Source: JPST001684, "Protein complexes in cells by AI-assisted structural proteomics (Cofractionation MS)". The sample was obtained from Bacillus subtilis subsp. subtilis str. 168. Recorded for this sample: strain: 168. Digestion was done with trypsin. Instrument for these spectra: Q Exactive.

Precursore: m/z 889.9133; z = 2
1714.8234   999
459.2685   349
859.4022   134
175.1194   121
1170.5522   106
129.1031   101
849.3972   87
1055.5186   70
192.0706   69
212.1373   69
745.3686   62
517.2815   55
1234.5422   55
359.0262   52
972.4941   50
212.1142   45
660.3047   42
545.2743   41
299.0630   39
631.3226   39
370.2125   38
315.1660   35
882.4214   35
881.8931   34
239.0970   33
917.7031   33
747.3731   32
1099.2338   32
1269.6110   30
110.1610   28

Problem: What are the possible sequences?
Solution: KGEMVDM[Oxidation]INNGNGEVR (very high)

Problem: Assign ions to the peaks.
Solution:
* 175.12 = y1
* 631.32 = y6
* 745.37 = y7
* 859.40 = y8
* 972.49 = y9
* 1234.54 = y11
* 315.17 = b3
* 545.27 = b5
* 660.30 = b6
* 1055.52 = y10-CH4SO
* 1170.55 = y11-CH4SO
* 517.28 = a5

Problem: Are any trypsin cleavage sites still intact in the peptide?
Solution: 1 missed, following K1.

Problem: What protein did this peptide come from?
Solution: Translational GTPase TypA (typA, A0AC62A2S1), residues 425 to 440.